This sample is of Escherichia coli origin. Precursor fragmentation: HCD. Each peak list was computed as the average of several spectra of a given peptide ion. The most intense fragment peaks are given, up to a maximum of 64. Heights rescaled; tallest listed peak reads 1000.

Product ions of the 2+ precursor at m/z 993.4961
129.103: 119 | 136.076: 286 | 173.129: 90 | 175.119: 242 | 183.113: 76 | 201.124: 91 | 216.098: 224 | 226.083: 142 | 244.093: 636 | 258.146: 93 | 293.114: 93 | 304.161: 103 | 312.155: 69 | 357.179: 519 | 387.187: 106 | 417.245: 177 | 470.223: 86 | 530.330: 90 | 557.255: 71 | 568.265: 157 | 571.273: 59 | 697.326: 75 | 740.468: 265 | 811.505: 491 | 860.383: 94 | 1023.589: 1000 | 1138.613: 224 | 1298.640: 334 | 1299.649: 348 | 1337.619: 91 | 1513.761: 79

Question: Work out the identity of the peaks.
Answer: {"175.119": "y1 +R", "304.161": "y2 +E", "417.245": "y3 +L", "530.330": "y4 +I", "740.468": "y6 +PI", "811.505": "y7 +A", "1023.589": "y9 +PD", "1138.613": "y10 +D", "1298.640": "y11 +C[Carbamidomethyl]", "201.124": "b2 +VT", "183.113": "b2-H2O", "557.255": "b6-H2O", "173.129": "a2", "387.187": "int GDTL", "1299.649": "y11 13C"}

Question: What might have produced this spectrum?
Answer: {"VTTGDTLC[Carbamidomethyl]DPDAPIILER": 0.99}